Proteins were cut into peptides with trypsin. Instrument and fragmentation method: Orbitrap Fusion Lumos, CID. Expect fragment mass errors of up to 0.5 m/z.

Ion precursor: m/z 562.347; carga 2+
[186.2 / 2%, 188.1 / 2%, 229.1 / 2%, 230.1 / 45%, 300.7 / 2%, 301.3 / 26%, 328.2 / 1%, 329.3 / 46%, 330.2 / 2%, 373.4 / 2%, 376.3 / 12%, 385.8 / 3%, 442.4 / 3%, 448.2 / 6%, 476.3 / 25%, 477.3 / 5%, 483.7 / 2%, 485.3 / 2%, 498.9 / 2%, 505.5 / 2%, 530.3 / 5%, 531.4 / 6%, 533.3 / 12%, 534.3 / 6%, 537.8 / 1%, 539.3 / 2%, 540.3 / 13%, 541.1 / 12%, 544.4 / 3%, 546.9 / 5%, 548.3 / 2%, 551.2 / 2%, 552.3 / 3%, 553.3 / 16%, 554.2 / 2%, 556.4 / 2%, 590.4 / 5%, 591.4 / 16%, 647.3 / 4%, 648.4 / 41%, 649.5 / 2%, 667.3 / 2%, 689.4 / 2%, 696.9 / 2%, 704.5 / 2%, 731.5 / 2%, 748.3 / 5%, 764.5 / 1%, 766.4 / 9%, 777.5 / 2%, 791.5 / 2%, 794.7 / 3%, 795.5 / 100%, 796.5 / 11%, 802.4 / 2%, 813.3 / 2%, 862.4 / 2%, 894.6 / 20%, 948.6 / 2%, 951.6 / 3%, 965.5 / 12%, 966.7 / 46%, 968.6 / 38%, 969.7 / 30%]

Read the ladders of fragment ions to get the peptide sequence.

Precursor m/z 562.347 at 2+ works out to 1122.679 Da neutral mass.

y ions: C-terminus first, starting mass water plus a proton (19.018):
y1 376.3: +357.3 = K(+229.16)
y 591.4: +215.1 = a gap, perhaps N + T, or Q + S
y 648.4: +57.0 = G
y 795.5: +147.1 = F
Remainder from the last y ion to MH+: 328.2 = V with the terminal +229.16

The b series goes from the N-terminus, and its starting value is a proton (1.007):
b1 329.3: +328.3 = V with the terminal +229.16
b2 476.3: +147.0 = F
b3 533.3: +57.0 = G
b4 590.4: +57.1 = G
b5 647.3: +56.9 = G
b6 748.3: +101.0 = T
End of the b ladder to MH+ - H2O: 357.4 = K(+229.16)

Spectrum assigned to (tmt)-VFGGGTK(tmt) (calc. 1122.680 Da).

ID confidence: 0.99
Assigned peaks: 301.3 -> a1, 329.3 -> b1, 376.3 -> y1, 448.2 -> a2, 476.3 -> b2, 533.3 -> b3, 553.3 -> precursor-H2O(2+), 590.4 -> b4, 591.4 -> y4, 647.3 -> b5, 648.4 -> y5, 649.5 -> y5 M+1, 748.3 -> b6, 795.5 -> y6, 796.5 -> y6 M+1